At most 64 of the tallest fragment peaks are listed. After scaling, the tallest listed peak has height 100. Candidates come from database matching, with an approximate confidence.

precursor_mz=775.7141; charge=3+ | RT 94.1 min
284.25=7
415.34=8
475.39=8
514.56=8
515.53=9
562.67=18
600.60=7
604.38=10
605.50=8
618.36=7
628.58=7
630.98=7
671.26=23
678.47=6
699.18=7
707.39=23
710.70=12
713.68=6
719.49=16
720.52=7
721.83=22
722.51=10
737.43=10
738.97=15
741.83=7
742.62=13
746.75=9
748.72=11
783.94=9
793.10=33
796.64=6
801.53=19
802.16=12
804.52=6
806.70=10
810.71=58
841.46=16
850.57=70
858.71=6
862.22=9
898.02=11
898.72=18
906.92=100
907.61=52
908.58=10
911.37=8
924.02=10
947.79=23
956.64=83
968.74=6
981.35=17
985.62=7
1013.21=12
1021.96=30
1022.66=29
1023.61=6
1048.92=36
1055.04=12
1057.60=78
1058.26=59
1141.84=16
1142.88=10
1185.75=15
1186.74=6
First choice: LVAMVLDAATRYNGMDETAQR - 99%
Elemental formula: C97H161N29O33S2 | Calculated monoisotopic mass: 2324.1253 Da | Mass error: -2.1 ppm | Cleavages seen: 12 of 20 | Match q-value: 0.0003 | Observed mass: 2324.120 Da
Matched peaks: b3+ at 284.25; b4+ at 415.34; y4+ at 475.39; b5+ at 514.56; b11-H2O++ at 562.67; y5+ at 604.38; y11++ at 671.26; y6+ at 719.49; y6+ 13C at 720.52; y12++ at 721.83; b7+ at 742.62; y7+ at 850.57; y8+ at 907.61; y8+ 13C at 908.58; b10+ at 985.62; y18++ at 1021.96; b11+ at 1141.84; b11+ 13C at 1142.88

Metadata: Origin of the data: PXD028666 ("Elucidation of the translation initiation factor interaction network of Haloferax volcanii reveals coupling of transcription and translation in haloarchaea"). Sample origin: Haloferax volcanii. The sample: material: cytoplasmic extract, nickel affinity eluate; extract: His6-tag co-affinity isolation, tryptic digest. Protease: trypsin. Setup: LTQ Orbitrap Velos, CID. MS2 resolution: low (0.5 m/z tolerance).